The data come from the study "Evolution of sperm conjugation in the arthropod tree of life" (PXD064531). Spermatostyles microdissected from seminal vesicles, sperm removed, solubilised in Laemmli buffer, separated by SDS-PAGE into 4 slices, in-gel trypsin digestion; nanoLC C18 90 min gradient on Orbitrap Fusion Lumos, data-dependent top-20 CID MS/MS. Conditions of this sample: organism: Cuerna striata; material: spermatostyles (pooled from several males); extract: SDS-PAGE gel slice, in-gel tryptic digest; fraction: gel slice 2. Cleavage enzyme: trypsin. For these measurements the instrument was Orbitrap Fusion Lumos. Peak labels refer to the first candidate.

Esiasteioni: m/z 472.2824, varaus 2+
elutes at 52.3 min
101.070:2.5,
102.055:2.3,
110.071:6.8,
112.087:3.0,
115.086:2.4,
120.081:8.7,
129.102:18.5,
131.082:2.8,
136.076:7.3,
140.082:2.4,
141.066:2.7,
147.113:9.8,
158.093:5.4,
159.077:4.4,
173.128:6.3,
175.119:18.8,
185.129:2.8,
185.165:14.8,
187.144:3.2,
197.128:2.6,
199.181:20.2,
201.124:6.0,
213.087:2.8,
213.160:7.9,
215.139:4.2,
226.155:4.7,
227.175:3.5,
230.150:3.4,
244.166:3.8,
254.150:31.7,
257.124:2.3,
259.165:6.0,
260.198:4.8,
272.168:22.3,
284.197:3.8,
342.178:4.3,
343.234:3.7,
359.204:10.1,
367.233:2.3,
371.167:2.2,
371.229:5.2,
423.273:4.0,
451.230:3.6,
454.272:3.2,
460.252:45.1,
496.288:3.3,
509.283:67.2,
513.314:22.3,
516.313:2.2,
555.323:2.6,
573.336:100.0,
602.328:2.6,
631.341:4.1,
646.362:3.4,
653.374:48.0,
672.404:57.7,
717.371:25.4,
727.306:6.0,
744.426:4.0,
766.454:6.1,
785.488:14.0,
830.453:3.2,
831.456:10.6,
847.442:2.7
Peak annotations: 112.087 [R-NH3 immonium] | 131.082 [a2] | 141.066 [b2-H2O] | 158.093 [y1-NH3] | 159.077 [b2] | 175.119 [y1] | 185.165 [int. LV-CO] | 187.144 [int. TL-CO] | 197.128 [int. TL-H2O] | 213.160 [int. LV] | 215.139 [int. TL] | 244.166 [a3] | 254.150 [b3-H2O] | 342.178 [y3-NH3] | 343.234 [a4] | 359.204 [y3] | 371.229 [b4] | 460.252 [y4] | 555.323 [y5-H2O] | 573.336 [y5] | 785.488 [y7]
Plausible peptides:
  GTLVITSPR	99%
Elemental formula: C41H74N12O13
Calculated monoisotopic mass: 942.5498 Da
Bond coverage: 5 of 8
From protein: Ig-like domain-containing protein (g.41738, A0A1B6FC16)
Location: 93-101
Apparently also in the isolation window: LIGM[Oxidation]PQIR/2 at m/z 472.27, with 227.175 [b2] | 284.197 [b3] | 513.314 [y4] | 717.371 [y6] | 830.453 [y7]